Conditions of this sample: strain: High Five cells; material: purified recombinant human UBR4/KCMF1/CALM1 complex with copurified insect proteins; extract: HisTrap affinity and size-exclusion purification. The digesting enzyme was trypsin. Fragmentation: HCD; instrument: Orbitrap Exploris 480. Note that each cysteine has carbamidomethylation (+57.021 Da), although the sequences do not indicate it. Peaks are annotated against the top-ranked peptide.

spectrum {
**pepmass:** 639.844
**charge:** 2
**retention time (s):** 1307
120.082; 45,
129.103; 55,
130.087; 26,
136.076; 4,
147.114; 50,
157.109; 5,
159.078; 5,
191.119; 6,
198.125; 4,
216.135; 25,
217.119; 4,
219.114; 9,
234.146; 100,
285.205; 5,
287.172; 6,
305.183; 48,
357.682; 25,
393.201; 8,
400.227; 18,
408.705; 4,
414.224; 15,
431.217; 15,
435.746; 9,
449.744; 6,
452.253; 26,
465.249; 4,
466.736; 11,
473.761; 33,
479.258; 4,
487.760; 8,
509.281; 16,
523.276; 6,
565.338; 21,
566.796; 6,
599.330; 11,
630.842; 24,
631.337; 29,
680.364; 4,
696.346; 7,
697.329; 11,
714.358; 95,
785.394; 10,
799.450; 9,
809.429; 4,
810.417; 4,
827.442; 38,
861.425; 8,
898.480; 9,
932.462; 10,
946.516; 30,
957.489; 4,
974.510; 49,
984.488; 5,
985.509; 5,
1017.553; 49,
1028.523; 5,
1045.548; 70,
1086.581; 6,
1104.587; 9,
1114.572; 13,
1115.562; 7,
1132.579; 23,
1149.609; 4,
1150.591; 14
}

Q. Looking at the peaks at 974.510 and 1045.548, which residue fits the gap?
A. Observed difference: 71.038. Matching residue: alanine (A). Residue mass: 71.037.

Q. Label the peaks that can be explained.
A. {"y2": 234.146, "b6": 714.358, "b9": 1045.548, "y1-H2O": 129.103, "y1": 147.114, "a9": 1017.553, "b8": 974.510, "y3": 305.183, "immonium F": 120.082, "b7": 827.442, "a8": 946.516, "precursor-NH3(2+)": 631.337, "y1-NH3": 130.087, "y4": 452.253, "y2-H2O": 216.135, "b6(2+)": 357.682, "precursor-H2O(2+)": 630.842, "b10": 1132.579, "y5": 565.338, "b7(2+)": 414.224, "b10-H2O": 1114.572, "b6-NH3": 697.329, "b5": 599.330, "int FA": 219.114, "a7": 799.450, "a10": 1104.587, "b8(2+)": 487.760, "b6-H2O": 696.346, "b10-NH3": 1115.562, "y3-H2O": 287.172, "b9(2+)": 523.276, "b10(2+)": 566.796, "int FA-CO": 191.119, "int AS": 159.078, "b2": 285.205, "b9-NH3": 1028.523, "y2-NH3": 217.119, "b7-NH3": 810.417, "y6": 680.364, "b7-H2O": 809.429, "b8-NH3": 957.489}

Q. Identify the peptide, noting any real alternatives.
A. RKQGEDIFASK (confident)

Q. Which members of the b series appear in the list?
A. b2, b5, b6, b7, b8, b9 and b10.

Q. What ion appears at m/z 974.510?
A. The peak at m/z 974.510 belongs to b8, i.e. the first 8 residues (RKQGEDIF), charge 1+.

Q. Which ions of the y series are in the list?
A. y1, y2, y3, y4, y5 and y6.

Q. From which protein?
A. Large ribosomal subunit protein eL6 (LOC113503104, A0A7E5WJ27), residues 207 to 217.